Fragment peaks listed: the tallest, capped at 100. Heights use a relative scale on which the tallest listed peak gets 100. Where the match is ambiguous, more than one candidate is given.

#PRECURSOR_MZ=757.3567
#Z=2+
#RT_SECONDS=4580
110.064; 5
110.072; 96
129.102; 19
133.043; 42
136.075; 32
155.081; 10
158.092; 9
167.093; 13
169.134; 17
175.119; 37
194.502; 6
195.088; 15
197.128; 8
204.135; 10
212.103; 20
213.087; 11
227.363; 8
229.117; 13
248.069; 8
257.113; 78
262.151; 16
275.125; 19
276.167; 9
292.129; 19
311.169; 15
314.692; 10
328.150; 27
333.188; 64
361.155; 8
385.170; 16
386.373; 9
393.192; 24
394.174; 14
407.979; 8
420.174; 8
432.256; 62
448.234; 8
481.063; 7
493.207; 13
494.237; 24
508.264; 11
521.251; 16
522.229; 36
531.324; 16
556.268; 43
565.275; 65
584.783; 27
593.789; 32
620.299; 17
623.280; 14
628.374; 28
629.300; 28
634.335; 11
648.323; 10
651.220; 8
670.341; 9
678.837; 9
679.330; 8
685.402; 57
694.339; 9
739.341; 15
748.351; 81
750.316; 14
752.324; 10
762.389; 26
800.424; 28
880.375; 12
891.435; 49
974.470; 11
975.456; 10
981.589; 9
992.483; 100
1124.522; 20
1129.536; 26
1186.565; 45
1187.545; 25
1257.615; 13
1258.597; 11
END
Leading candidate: [Formyl]-EVAGHTEQLQMSR
Est. probability: 90%
Mods: formylation on the N-terminus
Formula: C61H100N20O23S
Calculated monoisotopic mass: 1512.6991 Da
Bond coverage: 12 of 12
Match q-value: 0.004
Protein's organism: Homo sapiens
Neutral mass: 1512.699 Da
Residues whose order the peaks leave open: none
Ions assigned: 110.072 [immonium H] | 158.092 [y1-NH3] | 167.093 [internal GH-CO] | 175.119 [y1] | 195.088 [internal GH] | 229.117 [a2] | 257.113 [b2] | 262.151 [y2] | 328.150 [b3] | 385.170 [b4] | 393.192 [y3] | 494.237 [a5] | 521.251 [y4] | 522.229 [b5] | 556.268 [y9-H2O²⁺] | 565.275 [y9²⁺] | 584.783 [y10-H2O²⁺] | 593.789 [y10²⁺] | 620.299 [y11-H2O²⁺] | 623.280 [b6] | 629.300 [y11²⁺] | 634.335 [y5] | 678.837 [y12²⁺] | 748.351 [parent-H2O²⁺] | 752.324 [b7] | 762.389 [y6] | 880.375 [b8] | 891.435 [y7] | 974.470 [y8-H2O] | 975.456 [b9-H2O] | 992.483 [y8] | 1129.536 [y9] | 1186.565 [y10] | 1257.615 [y11]

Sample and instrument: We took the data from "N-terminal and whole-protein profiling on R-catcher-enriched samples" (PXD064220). The sample under study is from Homo sapiens. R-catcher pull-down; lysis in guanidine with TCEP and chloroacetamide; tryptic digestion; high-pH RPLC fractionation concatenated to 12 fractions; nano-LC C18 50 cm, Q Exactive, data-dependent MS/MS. Sample details: material: cell line lysate, R-catcher-enriched proteins; treatment: R-catcher pull-down (N-terminal arginylation binder); extract: whole-protein tryptic digest, high-pH RPLC fractionated; fraction: high-pH fraction 09. The protease here was trypsin. The measurements used Q Exactive as the mass spectrometer and HCD for fragmentation.